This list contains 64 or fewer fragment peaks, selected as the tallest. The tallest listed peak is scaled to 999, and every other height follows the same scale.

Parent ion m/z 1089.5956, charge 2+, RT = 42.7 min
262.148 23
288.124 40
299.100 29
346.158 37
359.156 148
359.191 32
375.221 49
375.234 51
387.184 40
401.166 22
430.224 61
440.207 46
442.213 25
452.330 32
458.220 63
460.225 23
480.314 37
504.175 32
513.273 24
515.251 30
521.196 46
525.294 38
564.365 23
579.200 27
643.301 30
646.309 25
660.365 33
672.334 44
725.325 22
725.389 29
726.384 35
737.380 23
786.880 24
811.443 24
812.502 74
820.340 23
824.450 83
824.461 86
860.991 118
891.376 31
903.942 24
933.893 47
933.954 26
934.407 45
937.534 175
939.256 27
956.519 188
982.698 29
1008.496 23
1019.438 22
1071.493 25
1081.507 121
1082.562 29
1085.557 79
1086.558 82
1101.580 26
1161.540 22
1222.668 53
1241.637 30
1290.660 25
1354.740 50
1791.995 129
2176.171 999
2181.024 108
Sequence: SEAVAPVAVLGVEPQGIDAISR - 0.90
PTMs: none
Molecular formula: C95H160N26O32
Calculated mass: 2177.1692 Da
Error: +3.4 ppm
Share of listed intensity explained: 32%
Bonds covered: 10 of 21
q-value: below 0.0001
Protein match: ABC-type transport system involved in lipoprotein release, permease component LolE (lolE, A0A0H3C6Z9)
Location: 122-143
Measured neutral mass: 2177.177 Da
Order not fixed by the main ion series: S1-A3, P6-A8, G11-V12, P14-A19, S21-R22
Peak assignments: {"y2": 262.148, "y3": 375.234, "y9": 956.519, "y10": 1085.557, "y12": 1241.637, "y13": 1354.740, "y17++": 860.991, "y18": 1791.995, "b3": 288.124, "b4": 387.184, "b5": 458.220, "b8": 725.389, "b9": 824.450, "b10": 937.534, "b13": 1222.668, "b5-H2O": 440.207, "a4": 359.191, "y10 isotope": 1086.558}

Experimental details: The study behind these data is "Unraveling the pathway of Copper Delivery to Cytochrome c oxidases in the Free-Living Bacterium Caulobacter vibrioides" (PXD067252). Organism of origin: Caulobacter vibrioides NA1000. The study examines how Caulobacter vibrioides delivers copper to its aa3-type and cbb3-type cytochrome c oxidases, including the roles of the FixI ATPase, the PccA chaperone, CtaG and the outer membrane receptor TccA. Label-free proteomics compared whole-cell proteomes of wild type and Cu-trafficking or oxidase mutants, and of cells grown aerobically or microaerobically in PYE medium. The sample: strain: NA1000; material: whole cells. Digest: trypsin. The peptides were measured on timsTOF Pro.